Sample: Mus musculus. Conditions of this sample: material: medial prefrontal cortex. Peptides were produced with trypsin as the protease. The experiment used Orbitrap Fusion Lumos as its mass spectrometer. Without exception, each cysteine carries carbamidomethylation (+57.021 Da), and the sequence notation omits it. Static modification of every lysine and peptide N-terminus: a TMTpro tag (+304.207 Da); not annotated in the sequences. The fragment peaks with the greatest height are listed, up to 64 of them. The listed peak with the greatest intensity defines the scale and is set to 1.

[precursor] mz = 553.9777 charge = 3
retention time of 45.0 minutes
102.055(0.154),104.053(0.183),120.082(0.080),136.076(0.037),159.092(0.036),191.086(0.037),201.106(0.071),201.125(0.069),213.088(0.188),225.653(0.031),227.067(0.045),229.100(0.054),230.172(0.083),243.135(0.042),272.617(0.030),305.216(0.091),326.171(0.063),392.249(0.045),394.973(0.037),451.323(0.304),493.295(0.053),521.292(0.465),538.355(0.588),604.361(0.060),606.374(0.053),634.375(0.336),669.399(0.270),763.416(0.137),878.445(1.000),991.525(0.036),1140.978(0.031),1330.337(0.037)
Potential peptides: {"SELEDIMSK": "near certain"}
Molecular formula: C59[13C]14H124N12[15N]4O24S | Precursor mass error: +4.0 ppm | Share of listed intensity explained: 79% | Backbone bonds with an ion: 8 of 8 | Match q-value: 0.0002 | Source protein: Phosphatidylinositol 3,4,5-trisphosphate-dependent Rac exchanger 1 protein (Prex1, Q69ZK0) | Organism: Mus musculus | Measured neutral mass: 1658.911 Da | Stretches of unproven order: none
Fragment annotation: 102.055 = E immonium, 104.053 = M immonium, 243.135 = EL internal, 305.216 = whole tag, 392.249 = b1, 451.323 = y1, 493.295 = a2, 521.292 = b2, 538.355 = y2, 606.374 = a3, 634.375 = b3, 669.399 = y3, 763.416 = b4, 878.445 = b5, 991.525 = b6